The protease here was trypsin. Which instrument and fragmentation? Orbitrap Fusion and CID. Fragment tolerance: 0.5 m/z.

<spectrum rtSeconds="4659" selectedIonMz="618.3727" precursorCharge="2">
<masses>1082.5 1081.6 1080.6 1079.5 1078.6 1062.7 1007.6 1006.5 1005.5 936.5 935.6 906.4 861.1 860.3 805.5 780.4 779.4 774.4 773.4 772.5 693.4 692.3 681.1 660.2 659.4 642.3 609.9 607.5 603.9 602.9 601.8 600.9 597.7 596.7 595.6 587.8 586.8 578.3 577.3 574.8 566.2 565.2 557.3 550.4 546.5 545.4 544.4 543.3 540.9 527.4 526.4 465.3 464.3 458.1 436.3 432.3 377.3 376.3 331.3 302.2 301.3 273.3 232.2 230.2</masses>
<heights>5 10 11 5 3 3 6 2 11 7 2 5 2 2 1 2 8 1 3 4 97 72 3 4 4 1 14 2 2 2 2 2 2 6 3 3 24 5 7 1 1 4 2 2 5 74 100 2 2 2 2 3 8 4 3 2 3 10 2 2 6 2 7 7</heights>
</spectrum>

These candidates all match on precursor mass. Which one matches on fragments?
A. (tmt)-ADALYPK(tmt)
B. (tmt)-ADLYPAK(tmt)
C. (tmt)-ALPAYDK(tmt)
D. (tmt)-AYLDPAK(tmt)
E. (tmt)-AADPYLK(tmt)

Candidate D. Totals of matched b and y ions: 4 for A, 6 for B, 4 for C, 10 for D and 5 for E.

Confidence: very strong, 98%
Peak identities: 376.3 is y1+ +K(tmt), 544.4 is y3+ +PA, 659.4 is y4+ +D, 772.5 is y5+ +L, 935.6 is y6+ +Y, 301.3 is b1+ +(tmt)-A, 464.3 is b2+ +Y, 577.3 is b3+ +L, 692.3 is b4+ +D, 273.3 is a1+, 436.3 is a2+, 377.3 is y1+ isotope